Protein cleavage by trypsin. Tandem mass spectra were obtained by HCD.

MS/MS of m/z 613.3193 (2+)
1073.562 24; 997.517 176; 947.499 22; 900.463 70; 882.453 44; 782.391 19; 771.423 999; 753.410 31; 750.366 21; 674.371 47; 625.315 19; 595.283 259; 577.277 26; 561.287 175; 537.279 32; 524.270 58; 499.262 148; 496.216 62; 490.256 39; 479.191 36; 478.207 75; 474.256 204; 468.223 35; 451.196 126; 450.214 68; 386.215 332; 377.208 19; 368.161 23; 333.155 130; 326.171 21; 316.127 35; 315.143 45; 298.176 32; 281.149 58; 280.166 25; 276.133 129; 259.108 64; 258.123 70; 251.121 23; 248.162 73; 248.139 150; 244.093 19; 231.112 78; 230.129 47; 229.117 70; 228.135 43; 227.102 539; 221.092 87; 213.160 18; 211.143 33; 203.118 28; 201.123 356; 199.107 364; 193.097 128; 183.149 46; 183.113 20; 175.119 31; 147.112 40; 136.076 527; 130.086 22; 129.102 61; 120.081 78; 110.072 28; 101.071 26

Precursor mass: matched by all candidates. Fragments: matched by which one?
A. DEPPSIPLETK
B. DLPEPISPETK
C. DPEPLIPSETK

It's B: DLPEPISPETK. Matching b and y ions: 3 for A, 14 for B and 6 for C.

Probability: 0.99
Labelled peaks:
| m/z | ion |
|---|---|
| 129.102 | y1-H2O+ |
| 130.086 | y1-NH3+ |
| 147.112 | y1+ |
| 183.149 | LP-CO internal |
| 199.107 | PE-CO internal |
| 201.123 | a2+ |
| 211.143 | LP internal |
| 227.102 | PE internal |
| 229.117 | b2+ |
| 248.162 | y2+ |
| 281.149 | y5++ |
| 298.176 | a3+ |
| 326.171 | b3+ |
| 377.208 | y3+ |
| 386.215 | y7++ |
| 474.256 | y4+ |
| 490.256 | y9-H2O++ |
| 499.262 | y9++ |
| 524.270 | PEPIS internal |
| 561.287 | y5+ |
| 625.315 | PISPET internal |
| 674.371 | y6+ |
| 753.410 | y7-H2O+ |
| 771.423 | y7+ |
| 882.453 | y8-H2O+ |
| 900.463 | y8+ |
| 997.517 | y9+ |